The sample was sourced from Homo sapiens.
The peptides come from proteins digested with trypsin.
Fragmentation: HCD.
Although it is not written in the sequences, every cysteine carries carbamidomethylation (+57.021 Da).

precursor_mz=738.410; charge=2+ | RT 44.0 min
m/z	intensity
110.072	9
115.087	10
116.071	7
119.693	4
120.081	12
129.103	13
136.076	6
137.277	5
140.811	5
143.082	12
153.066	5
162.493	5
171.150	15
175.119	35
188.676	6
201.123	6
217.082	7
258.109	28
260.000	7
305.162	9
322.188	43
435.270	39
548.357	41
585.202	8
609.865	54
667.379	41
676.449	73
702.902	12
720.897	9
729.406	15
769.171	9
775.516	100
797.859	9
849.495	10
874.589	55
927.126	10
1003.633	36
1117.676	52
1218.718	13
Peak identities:
115.087  a2
120.081  immonium F
143.082  b2
175.119  y1
217.082  DT internal
258.109  b3
305.162  y2-NH3
322.188  y2
435.270  y3
548.357  y4
609.865  y10(2+)
667.379  y11(2+)
676.449  y5
702.902  y12(2+)
729.406  p-H2O(2+)
775.516  y6
874.589  y7
1003.633  y8
1117.676  y9
1218.718  y10
Sequence: AADTNEVVKLIFR (prob. 0.90)
PTMs: none; Calculated mass: 1474.8144 Da; Cleavages seen: 12 of 12; Source protein: Inositol polyphosphate-5-phosphatase A (INPP5A, Q14642); Neutral mass: 1474.805 Da